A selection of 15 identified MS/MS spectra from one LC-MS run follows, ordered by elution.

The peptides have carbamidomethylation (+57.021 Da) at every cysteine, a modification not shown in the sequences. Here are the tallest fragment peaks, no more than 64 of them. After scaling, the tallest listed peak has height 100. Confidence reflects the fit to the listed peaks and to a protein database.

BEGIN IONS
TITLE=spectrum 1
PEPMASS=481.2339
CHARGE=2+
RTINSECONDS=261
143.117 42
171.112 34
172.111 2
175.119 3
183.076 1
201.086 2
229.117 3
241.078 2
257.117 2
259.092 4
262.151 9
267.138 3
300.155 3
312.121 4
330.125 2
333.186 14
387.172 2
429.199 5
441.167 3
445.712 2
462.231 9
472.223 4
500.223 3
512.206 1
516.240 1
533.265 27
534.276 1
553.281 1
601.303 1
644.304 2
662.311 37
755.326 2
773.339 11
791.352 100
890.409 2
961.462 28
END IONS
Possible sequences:
- AVEEAEASR: 99%
PTMs: none
Calculated mass: 960.4512 Da
Cleavages seen: 8 of 8
Precursor neutral mass: 960.453 Da
Fragment matches:
175.119: y1
262.151: y2
333.186: y3
462.231: y4
533.265: y5
267.138: y5 2+
662.311: y6
791.352: y7
890.409: y8
445.712: y8 2+
171.112: b2
300.155: b3
429.199: b4
516.240: y5-NH3
644.304: y6-H2O
773.339: y7-H2O
387.172: y7-H2O 2+
143.117: a2
472.223: prec-H2O 2+
961.462: prec
183.076: EA-H2O internal
201.086: EA internal
229.117: VE internal
259.092: EE internal

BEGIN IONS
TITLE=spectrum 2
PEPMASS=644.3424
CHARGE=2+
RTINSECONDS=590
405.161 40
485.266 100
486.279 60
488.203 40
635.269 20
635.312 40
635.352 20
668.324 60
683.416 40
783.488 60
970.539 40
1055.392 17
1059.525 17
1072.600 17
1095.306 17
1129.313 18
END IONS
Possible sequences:
- STESTVVVPPGSK: 90%
PTMs: none
Calculated mass: 1286.6718 Da
Cleavages seen: 4 of 12
Precursor neutral mass: 1286.670 Da
Fragment matches:
485.266: y5
683.416: y7
970.539: y10
405.161: b4
488.203: b5-H2O

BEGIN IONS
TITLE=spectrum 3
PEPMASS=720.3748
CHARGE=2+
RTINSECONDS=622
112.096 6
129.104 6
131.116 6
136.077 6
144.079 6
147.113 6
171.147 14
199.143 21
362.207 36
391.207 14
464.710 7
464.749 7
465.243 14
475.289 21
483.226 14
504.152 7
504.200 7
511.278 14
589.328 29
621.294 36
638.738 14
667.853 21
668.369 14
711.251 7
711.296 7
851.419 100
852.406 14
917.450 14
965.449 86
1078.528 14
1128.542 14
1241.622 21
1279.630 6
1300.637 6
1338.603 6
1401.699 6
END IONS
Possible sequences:
- VVYINPNEAQHR: 90%
PTMs: none
Calculated mass: 1438.7317 Da
Cleavages seen: 6 of 11
Precursor neutral mass: 1438.735 Da
Fragment matches:
511.278: y4
851.419: y7
965.449: y8
483.226: y8 2+
1078.528: y9
1241.622: y10
621.294: y10 2+
199.143: b2
362.207: b3
475.289: b4
589.328: b5
1128.542: b10
668.369: b6-H2O
171.147: a2
136.077: imm Y

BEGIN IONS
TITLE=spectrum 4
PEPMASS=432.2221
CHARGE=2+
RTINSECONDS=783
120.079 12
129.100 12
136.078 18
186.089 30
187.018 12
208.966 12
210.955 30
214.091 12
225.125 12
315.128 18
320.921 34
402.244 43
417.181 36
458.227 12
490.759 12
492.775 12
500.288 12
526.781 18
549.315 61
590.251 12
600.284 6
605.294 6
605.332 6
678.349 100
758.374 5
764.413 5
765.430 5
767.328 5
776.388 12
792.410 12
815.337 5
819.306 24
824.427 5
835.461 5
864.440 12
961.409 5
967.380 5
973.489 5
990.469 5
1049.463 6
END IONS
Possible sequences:
- ANEFNIR: 85%
- ANEFNLR: 10%
Leucine and isoleucine cannot be told apart here.
PTMs: none
Calculated mass: 862.4297 Da
Cleavages seen: 4 of 6
Precursor neutral mass: 862.430 Da
Fragment matches (best match):
402.244: y3
549.315: y4
678.349: y5
792.410: y6
186.089: b2
315.128: b3
120.079: imm F

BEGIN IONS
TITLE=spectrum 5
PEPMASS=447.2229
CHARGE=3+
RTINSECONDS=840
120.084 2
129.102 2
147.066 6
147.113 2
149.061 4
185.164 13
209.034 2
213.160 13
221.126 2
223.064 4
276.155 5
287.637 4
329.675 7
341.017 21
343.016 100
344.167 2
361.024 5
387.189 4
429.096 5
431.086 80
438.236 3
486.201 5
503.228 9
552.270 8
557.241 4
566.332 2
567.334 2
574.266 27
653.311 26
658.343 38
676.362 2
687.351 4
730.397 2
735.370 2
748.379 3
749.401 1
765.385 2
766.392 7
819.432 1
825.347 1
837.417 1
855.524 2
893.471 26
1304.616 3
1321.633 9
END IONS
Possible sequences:
- KMDQALTFEEK: 99%
PTMs: none
Calculated mass: 1338.6490 Da
Cleavages seen: 6 of 10
Precursor neutral mass: 1338.647 Da
Fragment matches:
147.113: y1
276.155: y2
552.270: y4
653.311: y5
766.392: y6
503.228: b4
574.266: b5
287.637: b5 2+
687.351: b6
129.102: y1-H2O
387.189: y3-H2O
748.379: y6-H2O
819.432: y7-H2O
486.201: b4-NH3
557.241: b5-NH3

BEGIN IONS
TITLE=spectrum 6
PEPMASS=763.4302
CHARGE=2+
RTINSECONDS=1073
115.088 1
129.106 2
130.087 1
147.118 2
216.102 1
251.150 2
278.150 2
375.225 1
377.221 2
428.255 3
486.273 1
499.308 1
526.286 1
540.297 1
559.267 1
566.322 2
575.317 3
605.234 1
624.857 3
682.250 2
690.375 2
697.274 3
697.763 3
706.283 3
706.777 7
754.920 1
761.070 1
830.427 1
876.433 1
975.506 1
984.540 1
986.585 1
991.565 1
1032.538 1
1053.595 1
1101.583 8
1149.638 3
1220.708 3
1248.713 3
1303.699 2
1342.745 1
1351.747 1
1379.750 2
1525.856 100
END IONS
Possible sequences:
- HLTLRGEALSAVMK: 90%
PTMs: none
Calculated mass: 1524.8446 Da
Cleavages seen: 5 of 13
Precursor neutral mass: 1524.846 Da
Fragment matches:
278.150: y2
377.221: y3
251.150: b2
991.565: b9
1149.638: b11
575.317: b11 2+
1248.713: b12
624.857: b12 2+
1379.750: b13
690.375: b13 2+
130.087: y1-NH3
566.322: b11-H2O 2+
1220.708: a12
1351.747: a13
754.920: prec-NH3 2+
1525.856: prec

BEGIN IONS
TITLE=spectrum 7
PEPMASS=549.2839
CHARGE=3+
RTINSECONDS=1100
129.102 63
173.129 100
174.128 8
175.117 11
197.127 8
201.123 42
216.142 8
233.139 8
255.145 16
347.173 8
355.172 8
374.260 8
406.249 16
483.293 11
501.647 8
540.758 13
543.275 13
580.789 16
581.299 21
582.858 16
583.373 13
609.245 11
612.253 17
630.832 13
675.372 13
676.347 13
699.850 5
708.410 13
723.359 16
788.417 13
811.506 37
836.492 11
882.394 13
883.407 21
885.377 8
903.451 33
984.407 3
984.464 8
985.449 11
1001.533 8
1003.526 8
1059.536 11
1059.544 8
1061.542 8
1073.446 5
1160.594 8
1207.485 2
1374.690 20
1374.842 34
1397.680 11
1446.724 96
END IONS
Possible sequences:
- SIADVTGVDIDADARK: 90%
PTMs: none
Calculated mass: 1644.8319 Da
Cleavages seen: 6 of 15
Precursor neutral mass: 1644.830 Da
Fragment matches:
788.417: y7
903.451: y8
1059.544: y10
1160.594: y11
580.789: y11 2+
1374.690: y13
723.359: y14 2+
201.123: b2
129.102: y1-H2O
173.129: a2
543.275: prec-H2O 3+

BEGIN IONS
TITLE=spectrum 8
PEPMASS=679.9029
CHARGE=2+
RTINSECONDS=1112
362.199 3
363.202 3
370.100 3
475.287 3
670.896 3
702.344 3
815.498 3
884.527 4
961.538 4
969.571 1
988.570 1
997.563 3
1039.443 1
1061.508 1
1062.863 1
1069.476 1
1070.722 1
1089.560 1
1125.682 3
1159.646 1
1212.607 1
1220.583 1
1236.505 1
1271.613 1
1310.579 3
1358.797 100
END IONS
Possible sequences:
- RLTSELAIIQSK: 90%
PTMs: none
Calculated mass: 1357.7929 Da
Cleavages seen: 4 of 11
Precursor neutral mass: 1357.791 Da
Fragment matches:
362.199: y3
475.287: y4
988.570: y9
884.527: b8
1125.682: b10
670.896: prec-H2O 2+
1358.797: prec

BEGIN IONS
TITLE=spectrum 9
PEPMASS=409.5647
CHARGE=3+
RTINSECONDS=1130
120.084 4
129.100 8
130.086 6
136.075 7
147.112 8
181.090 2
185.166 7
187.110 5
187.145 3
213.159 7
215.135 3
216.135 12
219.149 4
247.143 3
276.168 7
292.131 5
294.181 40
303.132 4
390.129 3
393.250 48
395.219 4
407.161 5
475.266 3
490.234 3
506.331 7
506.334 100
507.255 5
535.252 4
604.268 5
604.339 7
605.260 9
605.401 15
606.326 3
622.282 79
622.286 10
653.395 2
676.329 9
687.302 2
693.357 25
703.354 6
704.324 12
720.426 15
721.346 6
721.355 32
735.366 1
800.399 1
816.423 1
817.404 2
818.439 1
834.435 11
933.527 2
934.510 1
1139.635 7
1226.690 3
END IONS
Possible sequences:
- SKYQDVLVFK: 99%
PTMs: none
Calculated mass: 1225.6707 Da
Cleavages seen: 8 of 9
Precursor neutral mass: 1225.672 Da
Fragment matches:
147.112: y1
294.181: y2
393.250: y3
506.334: y4
605.401: y5
720.426: y6
1139.635: y9
216.135: b2
507.255: b4
622.282: b5
721.355: b6
834.435: b7
130.086: y1-NH3
276.168: y2-H2O
490.234: b4-NH3
604.268: b5-H2O
605.260: b5-NH3
303.132: b5-NH3 2+
704.324: b6-NH3
816.423: b7-H2O
817.404: b7-NH3
693.357: a6
185.166: VL-CO internal
213.159: VL internal
219.149: VF-CO internal
247.143: VF internal
292.131: YQ internal
535.252: KYQD internal
136.075: imm Y

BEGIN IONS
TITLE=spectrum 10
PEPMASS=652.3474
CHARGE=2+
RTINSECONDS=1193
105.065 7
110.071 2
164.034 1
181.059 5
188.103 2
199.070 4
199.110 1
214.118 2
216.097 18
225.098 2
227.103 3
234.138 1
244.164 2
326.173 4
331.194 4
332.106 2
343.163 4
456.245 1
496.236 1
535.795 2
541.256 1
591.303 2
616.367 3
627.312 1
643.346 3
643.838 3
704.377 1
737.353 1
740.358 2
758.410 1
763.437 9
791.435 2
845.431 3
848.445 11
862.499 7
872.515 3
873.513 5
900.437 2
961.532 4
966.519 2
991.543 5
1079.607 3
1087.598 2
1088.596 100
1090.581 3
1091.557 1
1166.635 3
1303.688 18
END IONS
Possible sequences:
- SQPEVFTAISPK: 99%
PTMs: none
Calculated mass: 1302.6820 Da
Cleavages seen: 7 of 11
Precursor neutral mass: 1302.680 Da
Fragment matches:
244.164: y2
331.194: y3
616.367: y6
763.437: y7
862.499: y8
991.543: y9
1088.596: y10
216.097: b2
541.256: b5
535.795: y10-H2O 2+
199.070: b2-NH3
188.103: a2
643.346: prec-H2O 2+
643.838: prec-NH3 2+
1303.688: prec
227.103: PE internal
326.173: PEV internal

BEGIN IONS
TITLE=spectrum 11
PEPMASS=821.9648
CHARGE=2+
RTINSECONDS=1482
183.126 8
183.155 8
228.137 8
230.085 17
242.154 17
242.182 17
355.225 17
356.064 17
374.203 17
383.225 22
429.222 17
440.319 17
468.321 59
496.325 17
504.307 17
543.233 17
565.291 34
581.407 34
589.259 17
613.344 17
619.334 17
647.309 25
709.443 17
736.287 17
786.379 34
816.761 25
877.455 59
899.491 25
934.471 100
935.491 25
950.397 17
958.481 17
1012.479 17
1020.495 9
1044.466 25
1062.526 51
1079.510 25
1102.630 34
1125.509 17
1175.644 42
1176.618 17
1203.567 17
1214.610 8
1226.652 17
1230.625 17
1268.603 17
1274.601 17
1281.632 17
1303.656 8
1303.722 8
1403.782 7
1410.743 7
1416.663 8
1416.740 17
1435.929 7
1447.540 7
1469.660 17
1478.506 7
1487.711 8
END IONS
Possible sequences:
- ILLQLQGPGSAQVYR: 90%
PTMs: none
Calculated mass: 1641.9202 Da
Cleavages seen: 6 of 14
Precursor neutral mass: 1641.915 Da
Fragment matches:
877.455: y8
934.471: y9
1062.526: y10
1303.656: y12
1416.740: y13
468.321: b4
581.407: b5
440.319: a4

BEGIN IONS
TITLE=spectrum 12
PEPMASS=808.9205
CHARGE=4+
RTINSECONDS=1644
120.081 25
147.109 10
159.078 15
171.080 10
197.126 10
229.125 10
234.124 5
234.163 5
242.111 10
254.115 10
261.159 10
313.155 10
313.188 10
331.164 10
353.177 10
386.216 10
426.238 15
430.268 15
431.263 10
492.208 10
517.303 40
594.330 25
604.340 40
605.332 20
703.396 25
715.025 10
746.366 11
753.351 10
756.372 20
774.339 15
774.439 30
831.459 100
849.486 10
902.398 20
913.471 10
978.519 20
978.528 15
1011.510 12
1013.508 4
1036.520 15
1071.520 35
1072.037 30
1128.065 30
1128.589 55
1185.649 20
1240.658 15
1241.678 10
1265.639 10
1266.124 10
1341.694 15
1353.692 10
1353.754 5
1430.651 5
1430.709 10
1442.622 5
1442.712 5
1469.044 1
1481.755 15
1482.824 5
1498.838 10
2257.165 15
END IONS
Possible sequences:
- TGTALPDRTVEVLQKECDGALFGAVSSPSVK: 90%
PTMs: only the fixed ones
Calculated mass: 3231.6445 Da
Cleavages seen: 13 of 30
Precursor neutral mass: 3231.653 Da
Fragment matches:
430.268: y4
517.303: y5
604.340: y6
703.396: y7
774.439: y8
831.459: y9
978.528: y10
159.078: b2
331.164: b4
913.471: b9
1240.658: b12
1353.754: b13
1071.520: b20 2+
1128.065: b21 2+
1265.639: b24 2+
242.111: b3-H2O
313.155: b4-H2O
426.238: b5-H2O
261.159: LF internal
120.081: imm F

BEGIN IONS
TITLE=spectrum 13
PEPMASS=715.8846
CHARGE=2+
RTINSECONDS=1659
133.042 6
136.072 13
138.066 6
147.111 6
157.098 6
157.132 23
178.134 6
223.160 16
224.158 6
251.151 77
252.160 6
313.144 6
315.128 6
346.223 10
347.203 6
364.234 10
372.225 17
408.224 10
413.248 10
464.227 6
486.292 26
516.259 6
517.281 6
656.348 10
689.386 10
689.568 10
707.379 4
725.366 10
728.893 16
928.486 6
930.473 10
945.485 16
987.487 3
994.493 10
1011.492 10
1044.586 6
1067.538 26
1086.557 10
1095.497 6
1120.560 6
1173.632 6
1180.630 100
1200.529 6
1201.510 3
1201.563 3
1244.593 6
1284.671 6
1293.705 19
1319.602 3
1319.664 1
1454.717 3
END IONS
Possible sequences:
- HLLGFEFTPLEK: 90%
PTMs: none
Calculated mass: 1429.7606 Da
Cleavages seen: 5 of 11
Precursor neutral mass: 1429.755 Da
Fragment matches:
147.111: y1
486.292: y4
1067.538: y9
1180.630: y10
1293.705: y11
251.151: b2
364.234: b3
945.485: b8
1284.671: b11
346.223: b3-H2O
223.160: a2
707.379: prec-NH3 2+

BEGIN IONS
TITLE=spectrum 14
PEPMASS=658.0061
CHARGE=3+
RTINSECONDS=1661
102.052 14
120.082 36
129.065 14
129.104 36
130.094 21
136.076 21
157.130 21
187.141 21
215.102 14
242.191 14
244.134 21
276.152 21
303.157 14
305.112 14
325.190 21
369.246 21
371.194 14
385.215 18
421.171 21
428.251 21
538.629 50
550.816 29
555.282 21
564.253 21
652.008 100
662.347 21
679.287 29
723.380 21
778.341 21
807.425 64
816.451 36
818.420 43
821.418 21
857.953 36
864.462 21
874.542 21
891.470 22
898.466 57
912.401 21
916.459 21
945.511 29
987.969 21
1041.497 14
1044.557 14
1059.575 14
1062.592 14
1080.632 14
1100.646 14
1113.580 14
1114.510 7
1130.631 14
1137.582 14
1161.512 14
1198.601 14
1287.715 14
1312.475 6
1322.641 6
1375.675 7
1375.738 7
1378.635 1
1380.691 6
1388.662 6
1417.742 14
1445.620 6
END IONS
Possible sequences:
- QETPAASIDKLDQWIEK: 90%
PTMs: none
Calculated mass: 1970.9949 Da
Cleavages seen: 8 of 16
Precursor neutral mass: 1970.996 Da
Fragment matches:
276.152: y2
818.420: y6
1059.575: y8
1287.715: y10
723.380: y12 2+
807.425: y14 2+
857.953: y15 2+
1041.497: b10
1137.582: b11-NH3
652.008: prec-H2O 3+

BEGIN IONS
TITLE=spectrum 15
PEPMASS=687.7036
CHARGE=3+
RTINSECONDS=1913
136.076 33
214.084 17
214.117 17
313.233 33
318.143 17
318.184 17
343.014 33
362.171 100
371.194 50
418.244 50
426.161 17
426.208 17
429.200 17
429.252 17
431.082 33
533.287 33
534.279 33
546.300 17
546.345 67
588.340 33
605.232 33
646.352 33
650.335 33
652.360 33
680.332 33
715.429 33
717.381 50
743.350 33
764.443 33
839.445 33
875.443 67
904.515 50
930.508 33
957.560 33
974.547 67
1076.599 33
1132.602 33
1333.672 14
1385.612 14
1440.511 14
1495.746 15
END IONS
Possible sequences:
- FDVLVIGGGAVGTGTALDAATR: 90%
PTMs: none
Calculated mass: 2060.0902 Da
Cleavages seen: 6 of 21
Precursor neutral mass: 2060.089 Da
Fragment matches:
418.244: y4
646.352: y6
717.381: y7
875.443: y9
1132.602: y12
362.171: b3
650.335: y15-H2O 2+
371.194: ALDA internal

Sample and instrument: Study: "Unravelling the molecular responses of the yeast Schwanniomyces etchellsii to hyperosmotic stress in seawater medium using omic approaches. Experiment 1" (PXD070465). Experimental condition: organism: Schwanniomyces etchellsii; strain: CECT 11406; material: yeast cells. Digested with trypsin. The experiment used TripleTOF 6600+ as its mass spectrometer.